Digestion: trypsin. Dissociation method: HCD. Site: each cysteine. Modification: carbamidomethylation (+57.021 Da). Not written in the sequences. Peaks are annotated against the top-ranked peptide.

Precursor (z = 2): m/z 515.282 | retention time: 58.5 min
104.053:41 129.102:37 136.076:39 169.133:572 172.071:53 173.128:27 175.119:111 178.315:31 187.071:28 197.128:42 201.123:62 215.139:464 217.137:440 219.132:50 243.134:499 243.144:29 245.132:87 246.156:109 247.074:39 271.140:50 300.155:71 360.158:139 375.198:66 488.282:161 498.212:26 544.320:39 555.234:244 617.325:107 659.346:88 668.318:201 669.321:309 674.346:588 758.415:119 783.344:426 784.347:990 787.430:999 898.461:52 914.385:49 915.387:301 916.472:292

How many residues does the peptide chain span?
9 residues.

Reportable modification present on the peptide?
No, there is none to report.

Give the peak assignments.
175.12 = y1 +R | 246.16 = y2 +A | 375.20 = y3 +E | 488.28 = y4 +I | 617.33 = y5 +E | 674.35 = y6 +G | 787.43 = y7 +L | 916.47 = y8 +E | 243.13 = b2 +IE | 898.46 = y8-18 | 215.14 = a2 | 187.07 = GE internal | 300.16 = ELG internal

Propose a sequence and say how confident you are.
IELGEIEAR (0.95)
Apparently also in the isolation window: LMDLGCYR (2+), giving 245.13 = b2 | 360.16 = b3 | 498.21 = y3 | 555.23 = y4 | 668.32 = y5 | 783.34 = y6 | 914.39 = y7